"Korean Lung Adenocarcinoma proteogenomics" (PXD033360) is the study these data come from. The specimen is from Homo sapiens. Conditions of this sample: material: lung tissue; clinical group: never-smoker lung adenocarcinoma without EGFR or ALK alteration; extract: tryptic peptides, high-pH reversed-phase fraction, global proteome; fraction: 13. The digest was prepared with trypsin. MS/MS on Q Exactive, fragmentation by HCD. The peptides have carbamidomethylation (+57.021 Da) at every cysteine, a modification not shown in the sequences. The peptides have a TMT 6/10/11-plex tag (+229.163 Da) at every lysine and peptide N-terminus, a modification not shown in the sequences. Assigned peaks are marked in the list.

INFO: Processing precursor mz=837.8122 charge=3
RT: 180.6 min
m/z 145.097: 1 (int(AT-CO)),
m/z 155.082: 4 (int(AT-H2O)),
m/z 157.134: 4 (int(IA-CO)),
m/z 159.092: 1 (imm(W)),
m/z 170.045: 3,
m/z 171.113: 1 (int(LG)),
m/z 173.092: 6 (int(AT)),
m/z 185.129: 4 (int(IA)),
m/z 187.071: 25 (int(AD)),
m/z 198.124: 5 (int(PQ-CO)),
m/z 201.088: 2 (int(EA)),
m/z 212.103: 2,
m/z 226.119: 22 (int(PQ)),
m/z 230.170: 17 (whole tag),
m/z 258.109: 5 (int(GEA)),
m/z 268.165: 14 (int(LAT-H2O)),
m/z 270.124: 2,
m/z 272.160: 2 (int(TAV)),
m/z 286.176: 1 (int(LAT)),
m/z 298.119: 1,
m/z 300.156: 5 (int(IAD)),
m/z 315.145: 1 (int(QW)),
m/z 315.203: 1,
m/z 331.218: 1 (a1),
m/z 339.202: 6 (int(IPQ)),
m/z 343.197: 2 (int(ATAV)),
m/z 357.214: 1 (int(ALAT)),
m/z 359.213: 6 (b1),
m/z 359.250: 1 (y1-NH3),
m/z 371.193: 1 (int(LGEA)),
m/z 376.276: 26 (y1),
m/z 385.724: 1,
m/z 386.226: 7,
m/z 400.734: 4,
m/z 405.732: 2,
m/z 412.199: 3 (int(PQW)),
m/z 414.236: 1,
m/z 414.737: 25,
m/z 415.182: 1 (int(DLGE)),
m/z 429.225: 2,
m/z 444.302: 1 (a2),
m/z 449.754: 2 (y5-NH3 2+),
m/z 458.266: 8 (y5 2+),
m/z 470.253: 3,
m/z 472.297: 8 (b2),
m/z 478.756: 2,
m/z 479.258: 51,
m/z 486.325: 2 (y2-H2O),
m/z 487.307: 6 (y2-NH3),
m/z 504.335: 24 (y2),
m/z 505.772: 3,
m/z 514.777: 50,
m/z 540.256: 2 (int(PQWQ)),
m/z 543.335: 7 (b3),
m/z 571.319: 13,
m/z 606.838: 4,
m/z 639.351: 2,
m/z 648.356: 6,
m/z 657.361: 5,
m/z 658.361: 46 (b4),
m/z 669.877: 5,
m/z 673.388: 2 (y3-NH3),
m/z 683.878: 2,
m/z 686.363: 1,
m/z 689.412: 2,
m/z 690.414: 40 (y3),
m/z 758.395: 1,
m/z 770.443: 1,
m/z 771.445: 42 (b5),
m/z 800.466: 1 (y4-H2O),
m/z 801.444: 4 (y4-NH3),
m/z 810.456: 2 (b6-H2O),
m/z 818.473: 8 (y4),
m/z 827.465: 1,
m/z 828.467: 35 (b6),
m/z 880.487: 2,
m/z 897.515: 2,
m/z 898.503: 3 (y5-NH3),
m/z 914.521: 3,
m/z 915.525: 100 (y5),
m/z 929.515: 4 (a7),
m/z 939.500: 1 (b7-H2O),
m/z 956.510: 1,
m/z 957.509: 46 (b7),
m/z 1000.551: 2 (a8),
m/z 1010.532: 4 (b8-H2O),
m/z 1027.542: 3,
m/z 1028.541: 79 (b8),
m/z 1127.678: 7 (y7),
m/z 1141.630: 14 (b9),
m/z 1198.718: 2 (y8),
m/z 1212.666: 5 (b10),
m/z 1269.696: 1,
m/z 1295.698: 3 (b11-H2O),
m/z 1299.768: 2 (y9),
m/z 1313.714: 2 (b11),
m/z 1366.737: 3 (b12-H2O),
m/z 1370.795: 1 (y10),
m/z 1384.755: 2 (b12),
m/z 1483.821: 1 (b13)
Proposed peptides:
1. EIADLGEALATAVIPQWQK (confidence 0.99)
Monoisotopic mass: 2510.4150 Da
Precursor error: -0.1 ppm
Share of listed intensity explained: 76%
Source protein: Alanine--tRNA ligase, cytoplasmic (AARS1, P49588)
Neutral mass: 2510.415 Da